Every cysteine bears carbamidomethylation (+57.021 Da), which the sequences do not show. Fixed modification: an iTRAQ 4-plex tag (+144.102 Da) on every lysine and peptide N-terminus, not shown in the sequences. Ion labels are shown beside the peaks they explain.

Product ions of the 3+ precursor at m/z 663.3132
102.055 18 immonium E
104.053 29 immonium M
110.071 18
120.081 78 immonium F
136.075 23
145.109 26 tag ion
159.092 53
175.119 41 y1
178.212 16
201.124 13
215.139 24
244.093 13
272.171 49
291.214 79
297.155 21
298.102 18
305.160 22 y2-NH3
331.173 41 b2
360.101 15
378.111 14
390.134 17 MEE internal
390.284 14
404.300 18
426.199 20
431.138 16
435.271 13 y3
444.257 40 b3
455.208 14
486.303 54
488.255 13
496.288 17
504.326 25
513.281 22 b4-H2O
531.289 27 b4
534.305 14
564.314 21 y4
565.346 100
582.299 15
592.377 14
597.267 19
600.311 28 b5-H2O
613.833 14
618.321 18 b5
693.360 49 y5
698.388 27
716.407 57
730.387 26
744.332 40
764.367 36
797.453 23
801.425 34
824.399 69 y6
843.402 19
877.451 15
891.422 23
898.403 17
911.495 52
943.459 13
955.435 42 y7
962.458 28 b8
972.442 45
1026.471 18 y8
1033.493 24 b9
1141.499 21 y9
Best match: GEISSTQDAMMEEIFR
Conf.: high
Lower-ranked matches: -
Precursor mass error: +1.5 ppm | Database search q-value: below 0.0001 | Taxon: Mus musculus | Observed mass: 1986.918 Da | Order taken from the database: G1-E2, T6-Q7, I14-F15

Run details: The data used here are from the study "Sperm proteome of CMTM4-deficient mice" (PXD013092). The sample comes from Mus musculus. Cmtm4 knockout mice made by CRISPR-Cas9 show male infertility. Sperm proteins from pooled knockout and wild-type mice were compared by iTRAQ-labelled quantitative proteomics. The sample: material: sperm; itraq mix: Cmtm4 knockout and wild type. enzyme=trypsin. Instrument for these spectra: Q Exactive.